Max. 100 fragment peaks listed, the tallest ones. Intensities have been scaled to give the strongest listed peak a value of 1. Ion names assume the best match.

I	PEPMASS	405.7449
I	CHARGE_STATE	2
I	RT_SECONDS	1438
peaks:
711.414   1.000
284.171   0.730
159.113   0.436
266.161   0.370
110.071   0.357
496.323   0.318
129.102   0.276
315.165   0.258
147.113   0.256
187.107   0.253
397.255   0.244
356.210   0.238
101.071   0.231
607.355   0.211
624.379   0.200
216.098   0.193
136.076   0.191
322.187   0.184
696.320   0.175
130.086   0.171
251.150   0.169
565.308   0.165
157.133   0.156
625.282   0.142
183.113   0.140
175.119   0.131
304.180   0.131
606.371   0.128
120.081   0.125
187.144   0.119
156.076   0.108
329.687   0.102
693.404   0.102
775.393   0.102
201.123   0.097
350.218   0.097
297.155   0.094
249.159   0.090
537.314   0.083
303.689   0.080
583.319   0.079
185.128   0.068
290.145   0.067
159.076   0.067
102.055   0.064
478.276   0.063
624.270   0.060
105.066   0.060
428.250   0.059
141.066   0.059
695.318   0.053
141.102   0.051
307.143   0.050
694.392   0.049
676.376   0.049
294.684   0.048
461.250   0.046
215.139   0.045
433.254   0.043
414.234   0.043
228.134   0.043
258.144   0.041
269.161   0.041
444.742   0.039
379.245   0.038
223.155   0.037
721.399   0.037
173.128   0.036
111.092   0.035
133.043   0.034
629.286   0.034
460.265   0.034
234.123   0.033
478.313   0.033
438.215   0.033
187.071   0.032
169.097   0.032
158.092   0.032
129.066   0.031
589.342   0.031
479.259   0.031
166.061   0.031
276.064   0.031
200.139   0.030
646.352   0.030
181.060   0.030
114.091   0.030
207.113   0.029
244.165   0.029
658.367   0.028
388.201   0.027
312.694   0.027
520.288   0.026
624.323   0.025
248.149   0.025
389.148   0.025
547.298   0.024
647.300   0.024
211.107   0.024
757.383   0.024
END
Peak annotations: y1 = 147.113, y2 = 284.171, y3 = 397.255, y4 = 496.323, y5 = 624.379, y5²⁺ = 312.694, y6 = 711.414, y6²⁺ = 356.210, b2 = 187.107, b3 = 315.165, b4 = 414.234, y1-H2O = 129.102, y1-NH3 = 130.086, y2-H2O = 266.161, y3-H2O = 379.245, y4-H2O = 478.313, y5-NH3 = 607.355, y5-NH3²⁺ = 304.180, y6-H2O = 693.404, y6-NH3 = 694.392, b2-H2O = 169.097, b3-H2O = 297.155, a2 = 159.113, internal QV-CO = 200.139, internal SQ = 216.098, internal IH-CO = 223.155, internal QV = 228.134, internal IH = 251.150, internal VIH = 350.218, internal SQVI = 428.250, internal QVIH = 478.276, Imm-Q = 101.071, Imm-H = 110.071
Likeliest peptide: VSQVIHK [secure]
Chemical formula: C36H63N11O10
Cleavages seen: 6 of 6
Measured neutral mass: 809.475 Da

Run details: The proteins underwent trypsin digestion. Acquisition instrument: Q Exactive HF-X.